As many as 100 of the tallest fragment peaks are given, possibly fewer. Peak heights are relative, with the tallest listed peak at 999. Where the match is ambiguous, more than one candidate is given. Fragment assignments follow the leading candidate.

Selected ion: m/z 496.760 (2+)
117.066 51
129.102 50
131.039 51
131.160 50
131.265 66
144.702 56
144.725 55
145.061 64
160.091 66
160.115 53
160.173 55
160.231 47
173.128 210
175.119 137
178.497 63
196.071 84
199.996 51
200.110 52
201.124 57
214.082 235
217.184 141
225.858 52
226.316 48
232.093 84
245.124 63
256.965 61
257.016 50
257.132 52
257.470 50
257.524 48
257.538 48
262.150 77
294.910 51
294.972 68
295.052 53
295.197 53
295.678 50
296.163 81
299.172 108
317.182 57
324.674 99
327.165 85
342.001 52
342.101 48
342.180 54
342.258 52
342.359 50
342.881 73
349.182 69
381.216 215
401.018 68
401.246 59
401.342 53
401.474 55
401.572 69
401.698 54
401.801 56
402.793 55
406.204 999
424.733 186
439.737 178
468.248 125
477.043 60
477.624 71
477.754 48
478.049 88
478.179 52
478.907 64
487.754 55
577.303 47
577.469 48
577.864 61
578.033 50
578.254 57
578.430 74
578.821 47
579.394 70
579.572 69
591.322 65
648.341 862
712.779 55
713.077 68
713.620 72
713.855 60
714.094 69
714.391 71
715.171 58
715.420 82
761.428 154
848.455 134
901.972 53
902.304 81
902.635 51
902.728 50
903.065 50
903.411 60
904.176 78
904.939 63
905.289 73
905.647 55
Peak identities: a2 (117.066); b2 (145.061); internal-SI-CO (173.128); y1 (175.119); internal-SI (201.124); b3-H2O (214.082); b3 (232.093); y2-NH3 (245.124); y2 (262.150); y5++ (324.674); b4-H2O (327.165); y3 (349.182); y6++ (381.216); y4 (406.204); y7++ (424.733); y8++ (468.248); precursor-H2O++ (487.754); y5 (648.341); y6 (761.428); y7 (848.455)
Rank 1: GSSIK(+114.04)GSSR (confident, 99%)
Formula: C38H69N15O16; Calculated monoisotopic mass: 991.5047 Da; Bonds covered: 8 of 8; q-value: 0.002; Protein match: alpha-1,3-glucan synthase (A0A0F7SQK3); Position in protein: 1849-1857; Organism: Phaffia rhodozyma; Neutral mass: 991.505 Da; Order not fixed by the main ion series: none

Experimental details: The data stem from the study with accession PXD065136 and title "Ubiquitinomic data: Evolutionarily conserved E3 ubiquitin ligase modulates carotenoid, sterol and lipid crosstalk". The biological material was derived from Phaffia rhodozyma. Sample details: strain: CBS 6938; genotype: wild type; material: cells; time: 12 h culture; extract: K-ε-GG ubiquitin remnant peptide enrichment. The proteins were cleaved with trypsin. For these measurements the instrument was Q Exactive HF-X and fragmentation was done by HCD.